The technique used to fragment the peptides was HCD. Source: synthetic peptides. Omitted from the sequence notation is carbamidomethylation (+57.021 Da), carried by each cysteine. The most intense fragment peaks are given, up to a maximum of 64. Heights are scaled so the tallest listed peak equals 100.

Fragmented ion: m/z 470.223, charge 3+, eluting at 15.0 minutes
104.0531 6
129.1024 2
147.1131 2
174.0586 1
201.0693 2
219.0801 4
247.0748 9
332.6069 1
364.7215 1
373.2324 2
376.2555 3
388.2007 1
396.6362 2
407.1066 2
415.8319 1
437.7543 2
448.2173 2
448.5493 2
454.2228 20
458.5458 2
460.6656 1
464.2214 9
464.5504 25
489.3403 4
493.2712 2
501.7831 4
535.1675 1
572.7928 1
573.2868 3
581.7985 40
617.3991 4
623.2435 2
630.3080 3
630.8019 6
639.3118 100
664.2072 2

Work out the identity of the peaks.
y1 +K: 147.1131
y3 +TK: 376.2555
y4 +L: 489.3403
y5 +Q: 617.3991
y6^2+ +Q: 373.2324
y7^2+ +E: 437.7543
y8^2+ +Q: 501.7831
y9^2+ +C: 581.7985
y9^3+: 388.2007
y10^2+ +D: 639.3118
b2 +MD: 247.0748
b3 +C: 407.1066
b4 +Q: 535.1675
b5 +E: 664.2072
y1-18: 129.1024
y6-17^2+: 364.7215
y8-17^2+: 493.2712
y9-18^2+: 572.7928
y9-17^2+: 573.2868
y10-18^2+: 630.3080
y10-17^2+: 630.8019
a2: 219.0801
precursor-18^3+: 464.2214
precursor-17^3+: 464.5504
immonium M: 104.0531

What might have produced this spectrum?
MDCQEQQLTKK 0.99